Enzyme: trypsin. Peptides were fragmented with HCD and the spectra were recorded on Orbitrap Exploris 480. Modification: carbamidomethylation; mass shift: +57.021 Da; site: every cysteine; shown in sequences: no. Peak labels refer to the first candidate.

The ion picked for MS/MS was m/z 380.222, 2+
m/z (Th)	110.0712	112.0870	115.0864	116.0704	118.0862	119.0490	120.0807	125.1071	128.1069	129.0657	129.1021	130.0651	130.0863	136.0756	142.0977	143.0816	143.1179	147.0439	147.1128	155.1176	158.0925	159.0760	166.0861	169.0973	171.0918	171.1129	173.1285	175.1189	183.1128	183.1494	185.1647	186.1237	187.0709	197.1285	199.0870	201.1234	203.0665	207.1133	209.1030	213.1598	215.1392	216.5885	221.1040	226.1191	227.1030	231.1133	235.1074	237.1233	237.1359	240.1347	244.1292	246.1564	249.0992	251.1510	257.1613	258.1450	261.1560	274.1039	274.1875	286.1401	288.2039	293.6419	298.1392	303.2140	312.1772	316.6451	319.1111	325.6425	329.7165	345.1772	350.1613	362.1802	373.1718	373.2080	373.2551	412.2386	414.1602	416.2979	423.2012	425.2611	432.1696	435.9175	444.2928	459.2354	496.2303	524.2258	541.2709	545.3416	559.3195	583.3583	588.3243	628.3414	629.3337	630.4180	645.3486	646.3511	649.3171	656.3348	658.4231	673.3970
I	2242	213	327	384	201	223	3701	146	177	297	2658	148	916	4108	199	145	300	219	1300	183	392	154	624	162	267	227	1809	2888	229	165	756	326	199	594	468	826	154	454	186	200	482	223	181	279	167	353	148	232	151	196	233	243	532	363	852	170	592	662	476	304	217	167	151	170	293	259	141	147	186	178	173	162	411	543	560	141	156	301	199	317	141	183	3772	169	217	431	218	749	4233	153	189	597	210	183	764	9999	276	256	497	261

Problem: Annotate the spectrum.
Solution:
175.12 → y1 +R
274.19 → y2 +V
373.26 → y3 +V
444.29 → y4 +A
559.32 → y5 +D
646.35 → y6 +S
201.12 → b2 +IS
158.09 → y1-NH3
257.16 → y2-NH3
628.34 → y6-H2O
183.11 → b2-H2O
298.14 → b3-H2O
173.13 → a2
143.12 → AV-CO internal
159.08 → DA-CO internal
171.11 → AV internal
187.07 → DA internal
203.07 → SD internal
274.10 → SDA internal
286.14 → DAV internal
373.17 → SDAV internal
112.09 → imm. R-NH3

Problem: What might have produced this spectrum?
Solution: ISDAVVR 0.99

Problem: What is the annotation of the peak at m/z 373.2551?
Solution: The ion y3 gives the peak at m/z 373.2551; it corresponds to the last 3 residues (VVR), charge 1+.